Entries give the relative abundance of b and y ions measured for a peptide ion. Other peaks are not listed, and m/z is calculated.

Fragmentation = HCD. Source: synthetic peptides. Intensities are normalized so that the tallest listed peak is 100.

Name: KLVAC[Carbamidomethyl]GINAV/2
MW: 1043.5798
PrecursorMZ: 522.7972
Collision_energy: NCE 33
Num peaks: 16
118.086 61 y1
189.123 54 y2
242.186 12 b2
286.665 2 b5^2
303.166 9 y3
315.176 6 b6^2
341.255 48 b3
371.718 3 b7^2
412.292 28 b4
428.739 3 b8^2
464.258 29 b9^2
572.323 32 b5
629.344 91 b6
742.428 87 b7
856.471 100 b8
927.508 41 b9

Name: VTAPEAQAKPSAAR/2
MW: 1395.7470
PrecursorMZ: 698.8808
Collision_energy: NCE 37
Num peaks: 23
175.119 12 y1
201.123 10 b2
246.156 3 y2
272.160 1 b3
317.193 2 y3
404.225 4 y4
414.738 1 y8^2
450.257 32 y9^2
501.278 100 y5
514.778 11 y10^2
563.304 95 y11^2
569.293 1 b6
598.823 23 y12^2
629.373 34 y6
649.347 4 y13^2
697.352 1 b7
700.410 56 y7
828.469 36 y8
899.506 43 y9
1028.548 23 y10
1125.601 64 y11
1196.638 12 y12
1297.686 2 y13

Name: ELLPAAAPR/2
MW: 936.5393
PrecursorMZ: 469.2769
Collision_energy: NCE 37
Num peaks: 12
175.119 4 y1
243.134 33 b2
272.172 8 y2
291.672 27 y6^2
343.209 6 y3
348.214 1 y7^2
356.218 1 b3
414.246 29 y4
485.283 39 y5
582.336 100 y6
695.420 8 y7
808.504 1 y8